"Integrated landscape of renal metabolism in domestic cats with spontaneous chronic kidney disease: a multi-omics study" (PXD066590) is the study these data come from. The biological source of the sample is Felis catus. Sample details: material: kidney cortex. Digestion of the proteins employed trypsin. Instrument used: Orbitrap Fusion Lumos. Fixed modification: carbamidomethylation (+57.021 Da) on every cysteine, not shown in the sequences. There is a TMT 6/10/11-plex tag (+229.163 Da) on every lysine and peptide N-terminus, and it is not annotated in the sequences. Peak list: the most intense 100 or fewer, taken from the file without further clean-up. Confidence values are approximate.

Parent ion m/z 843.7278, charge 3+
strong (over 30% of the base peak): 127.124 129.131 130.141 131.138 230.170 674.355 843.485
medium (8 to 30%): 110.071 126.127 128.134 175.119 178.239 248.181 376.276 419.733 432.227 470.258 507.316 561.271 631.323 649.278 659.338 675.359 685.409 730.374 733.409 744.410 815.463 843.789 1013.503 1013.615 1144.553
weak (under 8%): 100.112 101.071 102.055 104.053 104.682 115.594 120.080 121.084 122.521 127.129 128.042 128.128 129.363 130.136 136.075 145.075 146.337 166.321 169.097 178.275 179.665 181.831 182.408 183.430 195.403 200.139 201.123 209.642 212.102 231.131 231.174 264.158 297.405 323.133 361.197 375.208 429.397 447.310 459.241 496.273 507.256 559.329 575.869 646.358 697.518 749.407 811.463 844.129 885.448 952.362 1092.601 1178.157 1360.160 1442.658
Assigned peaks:
101.071: immonium Q
102.055: immonium E
104.053: immonium M
126.127: reporter ion
127.124: reporter ion
127.129: reporter ion
128.128: reporter ion
128.134: reporter ion
129.131: reporter ion
130.136: reporter ion
130.141: reporter ion
131.138: reporter ion
230.170: cleaved tag
231.174: cleaved tag M+1
376.276: y_1
432.227: b_2
507.316: y_2
561.271: b_3
646.358: a_4
674.355: b_4
675.359: b_4 M+1
733.409: y_4
885.448: b_6
1013.503: b_7
Possible identities:
1. SDELPNQM(ox)SM(ox)TDWPEMK - 80%
2. SDELPNQMSM(ox)TDWPEM(ox)K - 15%
Protein's organism: Felis catus | Precursor neutral mass: 2528.162 Da